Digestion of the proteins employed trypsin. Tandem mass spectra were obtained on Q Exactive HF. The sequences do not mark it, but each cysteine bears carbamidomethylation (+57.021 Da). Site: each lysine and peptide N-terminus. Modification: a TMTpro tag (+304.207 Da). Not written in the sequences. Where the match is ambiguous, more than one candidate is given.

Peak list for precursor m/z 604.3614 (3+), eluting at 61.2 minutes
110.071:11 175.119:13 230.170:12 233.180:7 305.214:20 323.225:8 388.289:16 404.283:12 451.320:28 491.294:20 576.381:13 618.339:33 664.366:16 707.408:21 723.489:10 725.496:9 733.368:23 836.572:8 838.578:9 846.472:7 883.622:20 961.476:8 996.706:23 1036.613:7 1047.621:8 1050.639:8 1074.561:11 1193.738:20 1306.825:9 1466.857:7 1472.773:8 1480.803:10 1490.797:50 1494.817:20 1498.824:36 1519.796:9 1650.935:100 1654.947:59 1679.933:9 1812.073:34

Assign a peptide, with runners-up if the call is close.
KILDDICVAR 0.99

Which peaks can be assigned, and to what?
618.34 y5, 733.37 y6, 1193.74 b5, 305.21 whole tag, 175.12 y1, 1074.56 y9, 1306.83 b6, 961.48 y8, 1466.86 b7

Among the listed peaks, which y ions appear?
y1, y5, y6, y8 and y9.

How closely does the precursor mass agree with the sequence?
Referenced to the computed m/z of 604.3617, the error is -0.4 ppm.